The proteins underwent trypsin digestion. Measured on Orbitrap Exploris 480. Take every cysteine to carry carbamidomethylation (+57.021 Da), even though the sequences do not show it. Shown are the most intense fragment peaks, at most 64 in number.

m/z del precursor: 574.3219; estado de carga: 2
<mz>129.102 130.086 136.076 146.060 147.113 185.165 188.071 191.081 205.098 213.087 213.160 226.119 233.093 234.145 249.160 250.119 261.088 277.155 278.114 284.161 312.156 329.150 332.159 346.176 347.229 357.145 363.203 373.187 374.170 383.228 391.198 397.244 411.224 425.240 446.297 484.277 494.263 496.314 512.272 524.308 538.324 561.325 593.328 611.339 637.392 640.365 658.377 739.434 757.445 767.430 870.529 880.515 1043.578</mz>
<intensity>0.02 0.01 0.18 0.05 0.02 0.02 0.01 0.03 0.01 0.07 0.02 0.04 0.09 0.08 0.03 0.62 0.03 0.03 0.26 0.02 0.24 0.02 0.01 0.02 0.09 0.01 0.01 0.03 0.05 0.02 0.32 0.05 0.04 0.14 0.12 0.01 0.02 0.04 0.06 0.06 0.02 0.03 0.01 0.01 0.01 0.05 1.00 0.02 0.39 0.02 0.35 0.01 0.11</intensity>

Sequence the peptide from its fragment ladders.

Precursor m/z 574.3219, charge 2+, neutral mass 1146.629 Da.

y series from the C-terminal end, starting value H2O + H+ (19.018):
y1 147.113: +128.095 = K
y2 234.145: +87.032 = S
y3 347.229: +113.084 = L/I
y4 446.297: +99.068 = V
y5 561.325: +115.028 = D
y6 658.377: +97.052 = P
y7 757.445: +99.068 = V
y8 870.529: +113.084 = L/I
Gap from the last y ion to MH+: 277.11 = perhaps N + Y (order unknown)

b fragments, read from the N-terminus, starting with one proton (1.007):
b2 278.114: +277.107 = perhaps N + Y (order unknown)
b3 391.198: +113.084 = L/I

From these steps alone: {277.107}LVPDVLSK. Leu and Ile weigh the same, so both are written L.

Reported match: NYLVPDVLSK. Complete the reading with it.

Gap 277.107 -> NY (277.106)
Total: 1146.628 Da calculated, 1146.629 Da from the precursor.

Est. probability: 99%
Matched peaks:
129.10	y1-H2O
130.09	y1-NH3
136.08	imm(Y)
147.11	y1
185.17	int(LV-CO)
213.09	int(PD)
213.16	int(LV)
234.15	y2
249.16	int(YL-CO)
250.12	a2
261.09	b2-NH3
277.16	int(YL)
278.11	b2
312.16	int(VPD)
347.23	y3
363.20	a3
373.19	b3-H2O
374.17	b3-NH3
391.20	b3
411.22	int(VPDV)
425.24	int(LVPD)
446.30	y4
512.27	int(PDVLS)
561.33	y5
640.37	y6-H2O
658.38	y6
739.43	y7-H2O
757.45	y7
870.53	y8